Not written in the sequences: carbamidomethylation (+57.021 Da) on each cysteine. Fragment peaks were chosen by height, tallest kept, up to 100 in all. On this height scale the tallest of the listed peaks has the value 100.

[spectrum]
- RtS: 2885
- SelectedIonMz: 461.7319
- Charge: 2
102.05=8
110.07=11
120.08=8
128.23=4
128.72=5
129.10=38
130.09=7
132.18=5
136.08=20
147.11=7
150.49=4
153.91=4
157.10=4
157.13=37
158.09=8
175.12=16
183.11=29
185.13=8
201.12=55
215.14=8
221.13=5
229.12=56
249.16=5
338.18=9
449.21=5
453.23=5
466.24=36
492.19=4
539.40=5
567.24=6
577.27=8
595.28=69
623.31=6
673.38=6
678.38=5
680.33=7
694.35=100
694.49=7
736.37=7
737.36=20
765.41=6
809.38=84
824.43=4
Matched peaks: 175.12 -> y_1, 338.18 -> y_2, 466.24 -> y_3, 595.28 -> y_4, 694.35 -> y_5, 809.38 -> y_6, 229.12 -> b_2, 158.09 -> y_1-17, 449.21 -> y_3-17, 577.27 -> y_4-18, 201.12 -> a_2, 453.23 -> p-17^2, 102.05 -> immonium E, 136.08 -> immonium Y
Candidate peptides:
- LDVEQYR [near certain]
Calculated monoisotopic mass: 921.4556 Da
Mass error: -6.9 ppm
Share of listed intensity explained: 64%
Backbone bonds with an ion: 6 of 6
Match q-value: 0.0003
Source protein: Glycerol-3-phosphate dehydrogenase (Gpd2, G3HT22)
Measured neutral mass: 921.449 Da
Order not shown by the fragments: none

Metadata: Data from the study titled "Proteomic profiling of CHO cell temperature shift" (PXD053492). The origin of the sample is Cricetulus griseus. Sample details: strain: CHO-K1 (monoclonal antibody producing); material: cells; medium: SFM-II; treatment: temperature shift to 31 °C. Proteins were digested with trypsin. MS2 spectra: HCD, acquired on Orbitrap Eclipse.